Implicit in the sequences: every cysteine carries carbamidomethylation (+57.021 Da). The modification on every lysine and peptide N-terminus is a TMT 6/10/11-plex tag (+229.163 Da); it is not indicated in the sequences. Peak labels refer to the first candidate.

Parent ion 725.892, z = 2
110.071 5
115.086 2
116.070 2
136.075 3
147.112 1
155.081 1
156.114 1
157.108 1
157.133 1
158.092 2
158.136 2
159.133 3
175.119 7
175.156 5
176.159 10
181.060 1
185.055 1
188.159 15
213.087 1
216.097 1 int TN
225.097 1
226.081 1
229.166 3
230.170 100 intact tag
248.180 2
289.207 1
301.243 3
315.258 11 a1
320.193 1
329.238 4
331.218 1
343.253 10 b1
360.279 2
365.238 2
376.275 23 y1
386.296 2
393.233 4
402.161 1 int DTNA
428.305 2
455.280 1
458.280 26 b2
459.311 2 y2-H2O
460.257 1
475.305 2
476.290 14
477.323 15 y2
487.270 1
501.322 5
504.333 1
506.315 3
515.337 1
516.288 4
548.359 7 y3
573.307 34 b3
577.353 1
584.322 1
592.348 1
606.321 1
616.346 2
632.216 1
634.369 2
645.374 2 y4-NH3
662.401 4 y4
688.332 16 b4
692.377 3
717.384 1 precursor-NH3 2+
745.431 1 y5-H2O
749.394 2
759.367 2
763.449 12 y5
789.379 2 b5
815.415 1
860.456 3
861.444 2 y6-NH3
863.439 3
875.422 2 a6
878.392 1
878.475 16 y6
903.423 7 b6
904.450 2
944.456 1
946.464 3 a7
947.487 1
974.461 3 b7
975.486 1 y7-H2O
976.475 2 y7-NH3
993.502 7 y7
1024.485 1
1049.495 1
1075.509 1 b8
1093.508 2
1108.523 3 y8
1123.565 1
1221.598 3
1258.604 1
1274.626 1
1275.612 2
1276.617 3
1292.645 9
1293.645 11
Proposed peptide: LDN(deam)DTNATK - secure
Protein match: Formin-binding protein 1-like (FNBP1L, Q5T0N5) | Observed mass: 1449.769 Da | Residues the ladder does not order: none

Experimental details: This sample is of Homo sapiens origin. Proteolysis: trypsin. Spectrometer: Q Exactive.